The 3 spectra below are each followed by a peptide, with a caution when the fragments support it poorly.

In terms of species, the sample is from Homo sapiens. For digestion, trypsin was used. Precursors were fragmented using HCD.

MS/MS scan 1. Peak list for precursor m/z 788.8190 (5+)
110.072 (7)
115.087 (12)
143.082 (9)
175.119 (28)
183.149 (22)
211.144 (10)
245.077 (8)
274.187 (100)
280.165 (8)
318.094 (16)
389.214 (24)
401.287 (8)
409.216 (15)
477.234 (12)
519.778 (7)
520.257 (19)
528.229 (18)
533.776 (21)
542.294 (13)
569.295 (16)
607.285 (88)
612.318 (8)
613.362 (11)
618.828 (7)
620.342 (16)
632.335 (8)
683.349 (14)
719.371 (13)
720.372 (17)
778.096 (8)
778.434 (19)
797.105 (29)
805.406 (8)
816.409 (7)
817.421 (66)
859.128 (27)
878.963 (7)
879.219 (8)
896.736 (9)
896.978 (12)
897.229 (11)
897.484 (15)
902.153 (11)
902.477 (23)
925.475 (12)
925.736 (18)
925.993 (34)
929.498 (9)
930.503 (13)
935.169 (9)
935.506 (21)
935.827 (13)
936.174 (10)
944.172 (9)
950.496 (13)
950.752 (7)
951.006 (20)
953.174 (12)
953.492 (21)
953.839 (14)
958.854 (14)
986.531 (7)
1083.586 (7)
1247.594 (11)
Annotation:
imm. H 110.072
a(2) 115.087
b(2) 143.082
y(1) 175.119
b(9)^2 477.234
b(10)^2 533.776
y(16)^3 542.294
b(11)^2 569.295
b(12)^2 618.828
y(12)^2 620.342
b(13)^2 683.349
y(22)^3 778.096
y(22)^3 M+1 778.434
y(23)^3 797.105
b(8) 816.409
y(24)^3 859.128
y(25)^3 902.153
y(26)^3 935.169
y(26)^3 M+1 935.506
y(27)^3 958.854
Top candidate: AAVDAMTRHLAVEWGPQNIRVNSLAPGPISGTEGLRR
Confidence: 0.90

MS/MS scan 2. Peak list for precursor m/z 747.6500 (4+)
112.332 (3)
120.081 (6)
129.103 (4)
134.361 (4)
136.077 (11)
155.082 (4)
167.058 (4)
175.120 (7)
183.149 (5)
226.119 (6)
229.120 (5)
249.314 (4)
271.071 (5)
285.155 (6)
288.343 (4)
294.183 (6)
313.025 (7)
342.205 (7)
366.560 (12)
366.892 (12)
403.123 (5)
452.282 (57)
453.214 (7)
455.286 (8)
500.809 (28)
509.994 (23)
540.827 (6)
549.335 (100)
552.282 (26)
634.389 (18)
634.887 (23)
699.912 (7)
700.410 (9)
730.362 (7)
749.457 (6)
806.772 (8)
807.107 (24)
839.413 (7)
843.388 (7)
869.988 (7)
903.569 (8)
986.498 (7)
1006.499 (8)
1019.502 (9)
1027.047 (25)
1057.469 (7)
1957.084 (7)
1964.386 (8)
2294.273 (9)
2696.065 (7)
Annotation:
internal PG 155.082
y(1) 175.120
internal PQ 226.119
b(4) 285.155
y(10)^3 366.560
y(10)^3 M+1 366.892
y(8)^2 452.282
y(9)^2 500.809
y(10)-17^2 540.827
y(10)^2 549.335
b(7)-18 552.282
y(12)^2 634.389
y(12)^2 M+1 634.887
y(13)^2 699.912
y(13)^2 M+1 700.410
y(22)^2 1027.047
Top candidate: GGLGVGEPGPLGGGGSGGPQMGLPPPPPALRPR via the M+1 peak
Confidence: 0.70
Close rivals: GGLGVGEPGPLGGGGSGGPQ(deam)MGLPPPPPALRPR, probability 0.20
The 1 Da shift has two readings: isotope or deamidation.

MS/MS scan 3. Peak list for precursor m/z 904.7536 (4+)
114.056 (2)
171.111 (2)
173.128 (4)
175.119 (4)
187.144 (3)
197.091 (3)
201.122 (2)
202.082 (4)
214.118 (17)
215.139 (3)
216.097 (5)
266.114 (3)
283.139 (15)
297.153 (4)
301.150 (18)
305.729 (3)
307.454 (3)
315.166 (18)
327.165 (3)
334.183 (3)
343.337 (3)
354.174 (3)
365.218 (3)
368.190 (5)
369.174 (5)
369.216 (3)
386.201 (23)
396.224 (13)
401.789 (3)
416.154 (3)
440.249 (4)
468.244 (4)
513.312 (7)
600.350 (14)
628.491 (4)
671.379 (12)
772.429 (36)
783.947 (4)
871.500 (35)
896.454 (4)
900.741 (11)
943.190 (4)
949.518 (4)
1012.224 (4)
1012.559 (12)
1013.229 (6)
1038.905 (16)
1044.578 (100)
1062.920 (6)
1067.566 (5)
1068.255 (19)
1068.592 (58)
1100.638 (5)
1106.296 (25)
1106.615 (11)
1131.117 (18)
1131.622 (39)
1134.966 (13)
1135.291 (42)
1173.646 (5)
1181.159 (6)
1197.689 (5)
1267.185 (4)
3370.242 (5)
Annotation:
internal GL 171.111
internal SL-28 173.128
y(1) 175.119
b(2)-17 197.091
internal SL 201.122
internal NS 202.082
b(2) 214.118
b(3)-18 283.139
internal PQA 297.153
b(3) 301.150
internal NSL 315.166
internal GPQA 354.174
internal PGPI 365.218
internal NSLA 386.201
b(4)-18 396.224
b(5)-17 468.244
y(4) 513.312
y(5) 600.350
y(6) 671.379
y(7) 772.429
y(8) 871.500
y(30)^3 1012.224
y(30)^3 M+1 1012.559
y(31)^3 1044.578
y(32)^3 1068.255
y(32)^3 M+1 1068.592
y(10) 1100.638
y(34)^3 1134.966
y(34)^3 M+1 1135.291
Top candidate: VNSLAPGPISGTEGLRRLGGPQASLSTKVTASPLQR
Confidence: 0.90